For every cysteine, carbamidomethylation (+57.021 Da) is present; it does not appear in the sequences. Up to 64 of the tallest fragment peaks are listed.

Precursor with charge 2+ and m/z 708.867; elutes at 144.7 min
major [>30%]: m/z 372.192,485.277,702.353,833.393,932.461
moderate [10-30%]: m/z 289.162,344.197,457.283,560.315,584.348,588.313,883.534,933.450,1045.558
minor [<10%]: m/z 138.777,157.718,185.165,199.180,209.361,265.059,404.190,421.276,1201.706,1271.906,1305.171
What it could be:
1. [Gln->pyro-Glu]-QFILVMNALDNR (firm, 99%)
Modifications: cyclisation to pyroglutamate on the N-terminus | Matched intensity: 77% | Bonds covered: 7 of 11 | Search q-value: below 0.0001 | Protein: SUMO-activating enzyme subunit 2 (UBA2, Q9UBT2) | Position in protein: 108-119 | Observed mass: 1415.719 Da
Peak annotations: y7 (833.393), b3 (372.192), y8 (932.461), b4 (485.277), y6 (702.353), y2 (289.162), a4 (457.283), a3 (344.197), y9 (1045.558), b5 (584.348), y5 (588.313), y3 (404.190)

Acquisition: The sample under study is from Homo sapiens. Label-free quantitative proteomics of organelle (mitochondria)-enriched fractions of retinal pigment epithelium from human donor eyes, comparing donors without AMD (Minnesota Grading System stage 1) with donors with early AMD (stage 2). The aim is to find dysregulation of the RPE mitochondrial proteome during the transition from healthy aging to early AMD. Sample conditions: material: retinal pigment epithelium, organelle-enriched fraction; clinical group: early AMD (Minnesota Grading System stage 2). Peptides were generated by digestion with trypsin. These spectra were measured on Orbitrap Fusion Lumos.